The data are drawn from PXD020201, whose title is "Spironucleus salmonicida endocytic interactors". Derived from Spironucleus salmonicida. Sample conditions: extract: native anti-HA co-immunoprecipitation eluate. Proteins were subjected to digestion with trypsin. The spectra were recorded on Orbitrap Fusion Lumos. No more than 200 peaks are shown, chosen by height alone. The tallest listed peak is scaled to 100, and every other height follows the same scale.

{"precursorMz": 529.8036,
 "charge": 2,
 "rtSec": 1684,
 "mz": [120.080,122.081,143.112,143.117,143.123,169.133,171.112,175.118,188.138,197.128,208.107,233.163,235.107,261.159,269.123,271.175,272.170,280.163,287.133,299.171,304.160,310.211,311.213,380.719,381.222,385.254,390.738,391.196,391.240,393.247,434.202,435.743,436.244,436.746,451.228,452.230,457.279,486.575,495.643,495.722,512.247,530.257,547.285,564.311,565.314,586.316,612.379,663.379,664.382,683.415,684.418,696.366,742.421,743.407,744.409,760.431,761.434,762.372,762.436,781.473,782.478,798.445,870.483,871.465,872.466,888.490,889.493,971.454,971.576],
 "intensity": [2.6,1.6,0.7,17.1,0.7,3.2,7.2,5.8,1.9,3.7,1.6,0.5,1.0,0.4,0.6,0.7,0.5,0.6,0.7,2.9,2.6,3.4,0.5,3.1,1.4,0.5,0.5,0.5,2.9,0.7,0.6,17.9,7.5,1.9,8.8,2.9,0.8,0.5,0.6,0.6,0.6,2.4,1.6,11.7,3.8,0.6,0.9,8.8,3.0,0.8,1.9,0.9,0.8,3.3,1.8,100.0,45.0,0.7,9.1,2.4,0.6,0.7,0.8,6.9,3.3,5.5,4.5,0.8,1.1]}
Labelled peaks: y1 175.118 | y2 304.160 | y3 451.228 | y4 564.311 | y5 663.379 | y6 760.431 | y6++ 380.719 | y7 888.490 | b2 171.112 | b3 299.171 | y2-NH3 287.133 | y3-NH3 434.202 | y4-NH3 547.285 | y6-H2O 742.421 | y6-NH3 743.407 | y7-H2O 870.483 | y7-NH3 871.465 | y7-H2O++ 435.743 | a2 143.117 | a3 271.175 | int PV-CO 169.133 | int PV 197.128 | int LF-CO 233.163 | int LF 261.159 | int PVL 310.211 | int PVLF 457.279 | int PVLFE 586.316 | Imm-F 120.080 | int PVL isotope 311.213 | y6++ isotope 381.222 | y7-H2O++ isotope 436.244 | y7-H2O++ 2nd isotope 436.746 | y3 isotope 452.230 | y4 isotope 565.314 | y5 isotope 664.382 | y6-NH3 isotope 744.409 | y6 isotope 761.434 | y6 2nd isotope 762.436 | y7-NH3 isotope 872.466 | y7 isotope 889.493
Rank 1: GLQPVLFER
Confidence: 99%
Modified residues: none
Formula: C49H79N13O13
Bond coverage: 7 of 8
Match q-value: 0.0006
Protein: Uncharacterized protein (SS50377_11039, V6LWW8)
Residues: 146-154